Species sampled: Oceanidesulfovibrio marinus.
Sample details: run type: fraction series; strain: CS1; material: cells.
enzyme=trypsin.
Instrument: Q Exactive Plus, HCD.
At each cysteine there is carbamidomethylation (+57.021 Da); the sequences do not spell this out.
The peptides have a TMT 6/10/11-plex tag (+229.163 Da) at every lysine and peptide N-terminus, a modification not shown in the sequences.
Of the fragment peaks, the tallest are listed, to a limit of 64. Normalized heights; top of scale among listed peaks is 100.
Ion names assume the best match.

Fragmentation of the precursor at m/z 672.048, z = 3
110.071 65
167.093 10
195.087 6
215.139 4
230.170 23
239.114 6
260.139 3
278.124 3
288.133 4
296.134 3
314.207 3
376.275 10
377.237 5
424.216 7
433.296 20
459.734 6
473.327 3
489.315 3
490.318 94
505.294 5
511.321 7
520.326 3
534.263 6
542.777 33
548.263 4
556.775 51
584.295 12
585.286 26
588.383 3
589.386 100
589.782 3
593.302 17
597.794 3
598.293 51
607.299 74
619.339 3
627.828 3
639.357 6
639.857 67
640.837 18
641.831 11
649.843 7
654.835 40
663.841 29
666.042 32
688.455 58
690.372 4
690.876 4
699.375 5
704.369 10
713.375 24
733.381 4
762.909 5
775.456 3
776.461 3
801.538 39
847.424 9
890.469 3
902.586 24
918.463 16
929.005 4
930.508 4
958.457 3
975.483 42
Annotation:
| m/z | ion |
|---|---|
| 110.07 | imm(H) |
| 167.09 | internal-GH-CO |
| 195.09 | internal-GH |
| 215.14 | internal-TL |
| 230.17 | intact tag |
| 239.11 | internal-HT |
| 278.12 | internal-GHT-H2O |
| 296.13 | internal-GHT |
| 314.21 | internal-TLV |
| 376.28 | y1 |
| 377.24 | b1 |
| 433.30 | y2 |
| 490.32 | y3 |
| 505.29 | b2 |
| 511.32 | y8-H2O 2+ |
| 520.33 | y8 2+ |
| 548.26 | b9-NH3 2+ |
| 556.78 | b9 2+ |
| 589.39 | y4 |
| 598.29 | b10-H2O 2+ |
| 607.30 | b10 2+ |
| 619.34 | b4 |
| 654.84 | b11-H2O 2+ |
| 663.84 | b11 2+ |
| 666.04 | precursor-H2O 3+ |
| 688.46 | y5 |
| 704.37 | b12-H2O 2+ |
| 713.38 | b12 2+ |
| 733.38 | b5 |
| 762.91 | b13 2+ |
| 801.54 | y6 |
| 847.42 | b6 |
| 890.47 | a7 |
| 902.59 | y7 |
| 918.46 | b7 |
| 958.46 | b8-NH3 |
| 975.48 | b8 |
Proposed peptide: FQGGNNAGHTLVVGGK - 0.99
Bonds covered: 14 of 15
Organism: Oceanidesulfovibrio marinus
Observed mass: 2013.122 Da
Order taken from the database: none